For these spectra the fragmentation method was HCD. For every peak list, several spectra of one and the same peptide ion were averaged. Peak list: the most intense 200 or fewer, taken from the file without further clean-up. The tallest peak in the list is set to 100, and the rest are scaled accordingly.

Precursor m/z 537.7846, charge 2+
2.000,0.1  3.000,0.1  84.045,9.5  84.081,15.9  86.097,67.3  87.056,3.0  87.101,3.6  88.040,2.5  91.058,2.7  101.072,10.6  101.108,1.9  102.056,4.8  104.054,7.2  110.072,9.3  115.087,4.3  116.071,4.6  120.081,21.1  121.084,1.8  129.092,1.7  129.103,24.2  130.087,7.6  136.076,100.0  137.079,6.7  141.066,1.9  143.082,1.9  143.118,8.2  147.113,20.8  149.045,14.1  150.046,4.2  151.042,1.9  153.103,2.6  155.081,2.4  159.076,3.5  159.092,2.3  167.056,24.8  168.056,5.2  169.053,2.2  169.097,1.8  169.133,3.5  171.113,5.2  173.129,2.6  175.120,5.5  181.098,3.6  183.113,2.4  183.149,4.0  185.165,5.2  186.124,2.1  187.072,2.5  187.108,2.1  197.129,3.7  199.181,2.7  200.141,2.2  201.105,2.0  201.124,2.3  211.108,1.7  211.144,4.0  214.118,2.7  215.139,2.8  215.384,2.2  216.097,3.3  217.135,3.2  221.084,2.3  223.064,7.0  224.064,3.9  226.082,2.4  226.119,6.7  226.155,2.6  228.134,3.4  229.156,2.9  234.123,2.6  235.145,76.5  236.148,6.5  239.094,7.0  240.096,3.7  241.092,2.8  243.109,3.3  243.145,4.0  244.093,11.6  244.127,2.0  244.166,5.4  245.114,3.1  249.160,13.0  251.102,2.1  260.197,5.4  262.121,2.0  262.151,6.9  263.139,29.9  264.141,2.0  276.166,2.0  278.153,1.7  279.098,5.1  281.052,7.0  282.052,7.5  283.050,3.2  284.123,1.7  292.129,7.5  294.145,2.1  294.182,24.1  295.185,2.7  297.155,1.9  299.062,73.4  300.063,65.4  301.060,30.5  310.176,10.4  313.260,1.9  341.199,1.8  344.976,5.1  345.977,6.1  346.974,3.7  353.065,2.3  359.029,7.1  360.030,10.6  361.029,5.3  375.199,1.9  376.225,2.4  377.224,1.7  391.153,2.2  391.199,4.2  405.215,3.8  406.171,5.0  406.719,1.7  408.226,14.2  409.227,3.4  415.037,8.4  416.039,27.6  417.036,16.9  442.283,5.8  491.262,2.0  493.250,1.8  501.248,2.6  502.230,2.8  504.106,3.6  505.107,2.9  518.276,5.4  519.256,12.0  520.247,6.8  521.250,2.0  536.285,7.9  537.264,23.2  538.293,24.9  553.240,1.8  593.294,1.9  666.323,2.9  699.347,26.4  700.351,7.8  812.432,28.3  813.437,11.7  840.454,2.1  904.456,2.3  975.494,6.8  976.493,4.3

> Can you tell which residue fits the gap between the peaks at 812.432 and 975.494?
A residue mass of 163.063, that of tyrosine (Y), matches the observed gap of 163.062.

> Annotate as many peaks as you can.
84.045 is immonium Q-NH3, 84.081 is immonium K-NH3, 86.097 is immonium L/I, 87.056 is immonium N, 87.101 is immonium L/I iso1, 101.072 is immonium Q, 101.108 is immonium K, 120.081 is immonium F, 121.084 is immonium F iso1, 129.103 is y1-H2O, 130.087 is y1-NH3, 136.076 is immonium Y, 137.079 is immonium Y iso1, 147.113 is y1, 234.123 is internal-NF-CO, 235.145 is a2, 236.148 is a2 iso1, 243.109 is internal-QN, 262.121 is internal-NF, 263.139 is b2, 264.141 is b2 iso1, 276.166 is y2-H2O, 292.129 is internal-YQ, 294.182 is y2, 295.185 is y2 iso1, 376.225 is b3, 391.199 is y3-NH3, 405.215 is internal-LYQ, 406.171 is internal-YQN, 406.719 is y6 2+, 408.226 is y3, 409.227 is y3 iso1, 518.276 is y4-H2O, 519.256 is y4-NH3, 553.240 is internal-YQNF, 699.347 is y5, 700.351 is y5 iso1, 812.432 is y6, 813.437 is y6 iso1, 975.494 is y7, 976.493 is y7 iso1

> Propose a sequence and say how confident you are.
VYLYQNFK (0.99)